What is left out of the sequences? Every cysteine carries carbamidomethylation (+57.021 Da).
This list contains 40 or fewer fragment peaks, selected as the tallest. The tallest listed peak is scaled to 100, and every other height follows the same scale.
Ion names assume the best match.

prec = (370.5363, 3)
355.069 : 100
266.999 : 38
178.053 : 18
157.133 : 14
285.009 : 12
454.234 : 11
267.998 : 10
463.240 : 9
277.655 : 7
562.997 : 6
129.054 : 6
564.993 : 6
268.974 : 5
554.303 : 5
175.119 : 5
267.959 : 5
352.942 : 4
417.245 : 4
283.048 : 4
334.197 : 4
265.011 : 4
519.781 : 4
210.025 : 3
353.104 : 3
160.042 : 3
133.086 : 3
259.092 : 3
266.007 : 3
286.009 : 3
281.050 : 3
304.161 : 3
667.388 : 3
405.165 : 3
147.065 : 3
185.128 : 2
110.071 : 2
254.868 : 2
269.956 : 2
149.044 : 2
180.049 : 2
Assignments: 175.119 y1 +R; 304.161 y2 +E; 417.245 y3 +L; 554.303 y4 +H; 277.655 y4++; 667.388 y5 +L; 334.197 y5++; 463.240 y7++ +EE; 519.781 y8++ +L; 185.128 b2 +AL; 454.234 y7-H2O++; 157.133 a2; 110.071 imm(H)
Assignment: ALEELHLER (confidence 99%)
Precursor mass error: -0.5 ppm
Cleavages seen: 7 of 8
Precursor neutral mass: 1108.587 Da

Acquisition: Experimental condition: material: biological traces on historical clothing; extract: SDS-PAGE single band, trypsin digest. Digestion protease: trypsin. The spectra were recorded on Orbitrap Astral.